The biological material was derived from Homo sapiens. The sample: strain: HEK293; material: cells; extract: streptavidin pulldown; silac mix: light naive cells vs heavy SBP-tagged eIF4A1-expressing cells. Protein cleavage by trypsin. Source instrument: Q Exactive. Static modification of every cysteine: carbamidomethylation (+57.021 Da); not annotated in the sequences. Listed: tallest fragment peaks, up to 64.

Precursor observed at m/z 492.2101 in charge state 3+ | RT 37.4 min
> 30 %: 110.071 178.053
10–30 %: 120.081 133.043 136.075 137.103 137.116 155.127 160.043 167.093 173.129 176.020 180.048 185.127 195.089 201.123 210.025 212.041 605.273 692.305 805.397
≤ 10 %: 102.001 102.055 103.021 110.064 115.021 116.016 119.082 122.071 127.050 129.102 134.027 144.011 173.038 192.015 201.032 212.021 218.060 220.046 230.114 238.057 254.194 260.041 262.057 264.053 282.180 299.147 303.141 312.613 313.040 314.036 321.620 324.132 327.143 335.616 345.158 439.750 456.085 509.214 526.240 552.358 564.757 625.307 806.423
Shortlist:
1. CGEEGHLSPYCR[+10.0083], 90%
Elemental formula: C53[13C]6H89N15[15N]4O21S2 | Theoretical neutral mass: 1473.6005 Da | Cleavages seen: 7 of 11 | Protein: Zinc finger CCHC domain-containing protein 3 (ZCCHC3, Q9NUD5) | Protein's organism: Homo sapiens | Observed mass: 1473.608 Da
Ion assignments: 102.055 (imm. E) | 110.071 (imm. H) | 133.043 (a1) | 136.075 (imm. Y) | 185.127 (y1) | 218.060 (b2) | 303.141 (y4++) | 324.132 (internal EGH) | 335.616 (b6++) | 345.158 (y2) | 564.757 (y9++) | 605.273 (y4) | 692.305 (y5) | 805.397 (y6)